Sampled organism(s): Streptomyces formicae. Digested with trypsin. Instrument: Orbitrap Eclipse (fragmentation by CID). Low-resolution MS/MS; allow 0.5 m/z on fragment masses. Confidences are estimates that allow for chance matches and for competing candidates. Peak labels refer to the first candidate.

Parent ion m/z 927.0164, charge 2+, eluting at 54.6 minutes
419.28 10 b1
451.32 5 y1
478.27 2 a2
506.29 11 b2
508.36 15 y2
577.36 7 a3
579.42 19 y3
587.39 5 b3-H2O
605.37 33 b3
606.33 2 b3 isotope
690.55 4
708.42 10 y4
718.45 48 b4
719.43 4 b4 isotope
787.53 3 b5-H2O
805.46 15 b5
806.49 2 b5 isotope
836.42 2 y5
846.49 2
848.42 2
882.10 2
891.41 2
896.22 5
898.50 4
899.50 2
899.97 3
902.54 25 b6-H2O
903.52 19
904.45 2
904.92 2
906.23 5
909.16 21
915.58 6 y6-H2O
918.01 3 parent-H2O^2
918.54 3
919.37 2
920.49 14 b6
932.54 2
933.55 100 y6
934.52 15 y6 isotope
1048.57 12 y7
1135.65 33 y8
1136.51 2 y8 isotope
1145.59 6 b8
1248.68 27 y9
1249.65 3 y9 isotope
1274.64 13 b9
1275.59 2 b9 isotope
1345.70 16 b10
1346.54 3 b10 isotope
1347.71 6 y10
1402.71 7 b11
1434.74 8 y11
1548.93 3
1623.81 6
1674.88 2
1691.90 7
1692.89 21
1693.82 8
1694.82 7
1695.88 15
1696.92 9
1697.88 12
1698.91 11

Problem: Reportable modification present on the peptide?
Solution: Yes. What should be reported: a TMTpro tag on the N-terminus and a TMTpro tag on K12.

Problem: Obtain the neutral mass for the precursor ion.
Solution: In daltons, 1852.018, from (m/z − 1.00728) × 2.

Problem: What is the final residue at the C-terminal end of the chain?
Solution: Lysine (K).

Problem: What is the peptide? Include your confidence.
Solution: (tmtpro)-NSVISDPQEAGK(tmtpro) (confidence 99%)

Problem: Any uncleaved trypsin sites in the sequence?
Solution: No, none.